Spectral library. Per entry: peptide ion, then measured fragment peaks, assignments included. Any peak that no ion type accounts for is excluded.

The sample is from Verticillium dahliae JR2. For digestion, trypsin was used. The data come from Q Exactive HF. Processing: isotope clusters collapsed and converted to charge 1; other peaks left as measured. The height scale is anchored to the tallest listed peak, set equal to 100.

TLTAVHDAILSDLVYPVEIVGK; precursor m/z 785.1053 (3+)
187.144 20 a2
197.129 6 b2-18
201.124 4 int. LS
204.134 9 y2
215.139 11 b2
229.118 3 int. DL
298.140 7 int. LSD-18
303.203 10 y3
316.150 13 int. LSD
326.172 22 int. PVE
360.191 2 int. VYP
416.286 10 y4
439.255 22 int. PVEI
461.752 3 b9^2
489.236 8 int. YPVE
538.325 13 int. PVEIV
545.329 11 y5
595.353 10 a6
623.353 3 b6
644.399 6 y6
738.381 6 b7
741.451 94 y7
791.406 3 b8-18
809.416 27 b8
886.495 2 y8-18
894.502 2 a9
904.513 100 y8
922.498 59 b9
1003.584 27 y9
1017.576 5 b10-18
1035.583 24 b10
1104.599 2 b11-18
1122.609 6 b11
1219.631 19 b12-18
1237.641 80 b12
1318.718 4 y12
1350.725 22 b13
1449.797 6 b14
Certainty: 99%